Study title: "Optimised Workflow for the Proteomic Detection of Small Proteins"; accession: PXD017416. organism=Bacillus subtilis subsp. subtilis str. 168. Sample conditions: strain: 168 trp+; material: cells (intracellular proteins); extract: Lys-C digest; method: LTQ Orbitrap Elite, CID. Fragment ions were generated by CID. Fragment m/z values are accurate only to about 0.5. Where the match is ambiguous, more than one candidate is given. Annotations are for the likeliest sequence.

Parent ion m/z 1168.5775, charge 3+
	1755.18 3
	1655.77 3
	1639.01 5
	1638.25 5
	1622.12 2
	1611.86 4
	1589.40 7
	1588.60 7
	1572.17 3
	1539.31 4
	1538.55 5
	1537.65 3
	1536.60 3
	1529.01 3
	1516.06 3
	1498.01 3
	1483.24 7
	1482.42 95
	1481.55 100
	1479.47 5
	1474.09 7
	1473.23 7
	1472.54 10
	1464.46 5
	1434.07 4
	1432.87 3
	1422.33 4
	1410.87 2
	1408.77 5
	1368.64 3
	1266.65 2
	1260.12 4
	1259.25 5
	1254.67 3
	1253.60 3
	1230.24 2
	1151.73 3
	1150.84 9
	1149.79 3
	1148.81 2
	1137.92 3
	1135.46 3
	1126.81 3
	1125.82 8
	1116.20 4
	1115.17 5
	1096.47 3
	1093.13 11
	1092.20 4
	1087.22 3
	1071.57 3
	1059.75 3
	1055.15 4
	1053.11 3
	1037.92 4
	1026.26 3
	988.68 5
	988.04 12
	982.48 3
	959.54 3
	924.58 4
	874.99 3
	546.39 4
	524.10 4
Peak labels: 546.39 is y5 | 959.54 is y9 | 1253.60 is y11 | 1368.64 is y12 | 1611.86 is y14 | 874.99 is y15^2+ | 924.58 is y16^2+ | 1259.25 is y22^2+ | 1432.87 is y25^2+ | 1481.55 is y26^2+ | 988.04 is y26^3+ | 1655.77 is b15 | 1472.54 is y26-H2O^2+ | 1254.67 is y11 13C
Candidate sequences:
- VEVTIPMTDLALRSEVHNEDMYNAIDLATNK via the M+1 peak (prob. 80%)
- VEVTIPMTDLALRSEVHN[+0.9840]EDMYNAIDLATNK (prob. 5%)
Protein: Ribosome hibernation promotion factor (yvyD, P28368)
Species: Bacillus subtilis
Precursor neutral mass: 3502.711 Da (M+1 peak)